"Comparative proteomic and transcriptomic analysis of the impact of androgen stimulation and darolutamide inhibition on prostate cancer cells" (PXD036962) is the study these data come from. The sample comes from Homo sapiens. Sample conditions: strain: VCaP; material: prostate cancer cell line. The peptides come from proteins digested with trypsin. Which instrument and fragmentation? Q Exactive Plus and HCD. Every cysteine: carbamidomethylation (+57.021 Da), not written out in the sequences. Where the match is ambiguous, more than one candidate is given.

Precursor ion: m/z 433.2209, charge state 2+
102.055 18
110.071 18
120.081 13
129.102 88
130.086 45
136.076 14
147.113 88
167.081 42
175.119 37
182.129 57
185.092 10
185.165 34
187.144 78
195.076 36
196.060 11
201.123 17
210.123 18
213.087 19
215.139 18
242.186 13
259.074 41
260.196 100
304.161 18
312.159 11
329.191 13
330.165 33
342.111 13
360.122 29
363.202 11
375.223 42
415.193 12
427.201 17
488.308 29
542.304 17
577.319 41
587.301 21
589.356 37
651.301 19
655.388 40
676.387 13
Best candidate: EM(+15.99)TLDLK - 0.90; TLEDM(+15.99)LK - 0.05
Different peptides fit this precursor.
Modified residues: oxidation on M2; Elemental formula: C36H64N8O14S; Precursor mass error: +1.1 ppm; Bond coverage: 5 of 6
Peaks accounted for (top candidate):
a(1): 102.055
y(1)-H2O: 129.102
y(1)-NH3: 130.086
y(1): 147.113
b(2)-CH4SO: 213.087
y(2)-H2O: 242.186
b(2)-H2O: 259.074
y(2): 260.196
internal TLD: 330.165
b(3)-H2O: 360.122
y(3): 375.223
y(4): 488.308
y(5): 589.356